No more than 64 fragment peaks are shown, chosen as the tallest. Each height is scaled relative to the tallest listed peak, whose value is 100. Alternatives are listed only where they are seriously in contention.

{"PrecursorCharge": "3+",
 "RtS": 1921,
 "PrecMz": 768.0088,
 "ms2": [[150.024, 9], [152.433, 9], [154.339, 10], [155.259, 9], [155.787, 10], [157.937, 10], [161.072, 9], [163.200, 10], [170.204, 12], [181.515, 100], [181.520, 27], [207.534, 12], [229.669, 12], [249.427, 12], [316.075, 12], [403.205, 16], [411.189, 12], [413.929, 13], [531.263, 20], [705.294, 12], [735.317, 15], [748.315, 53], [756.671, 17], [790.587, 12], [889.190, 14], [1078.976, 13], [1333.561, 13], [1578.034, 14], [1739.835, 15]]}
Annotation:
y5+: 403.205
y7+: 531.263
y9+: 748.315
y23-NH3++: 1078.976
Best hit: QGYRPTAGSLTGSMM(+15.99)GC(+57.02)GAGGGGR
Probability: 30%
Runners-up: QGYRPTAGSLTGSM(+15.99)MGC(+57.02)GAGGGGR - 25%

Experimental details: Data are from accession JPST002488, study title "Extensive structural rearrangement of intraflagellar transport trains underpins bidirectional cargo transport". Source species: Chlamydomonas reinhardtii. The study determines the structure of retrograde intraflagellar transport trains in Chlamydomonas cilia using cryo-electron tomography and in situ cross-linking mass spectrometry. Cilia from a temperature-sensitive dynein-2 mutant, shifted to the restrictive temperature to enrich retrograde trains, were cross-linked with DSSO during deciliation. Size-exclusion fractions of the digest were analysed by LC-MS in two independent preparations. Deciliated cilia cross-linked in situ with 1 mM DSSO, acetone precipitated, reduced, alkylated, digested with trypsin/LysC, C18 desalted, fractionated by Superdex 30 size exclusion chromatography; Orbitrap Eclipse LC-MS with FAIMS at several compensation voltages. Experimental condition: strain: CC-4422 (dhc1b-3, mt+); genotype: dhc1b-3 temperature-sensitive dynein-2 heavy chain mutant; material: cilia; treatment: 34 °C for 10 hours, in situ DSSO cross-linking; medium: Tris-acetate-phosphate (TAP); extract: DSSO cross-linked peptides, size exclusion chromatography fraction; fraction: SEC C4. Proteins were proteolysed with trypsin. Measurements were performed with Orbitrap Eclipse as the instrument.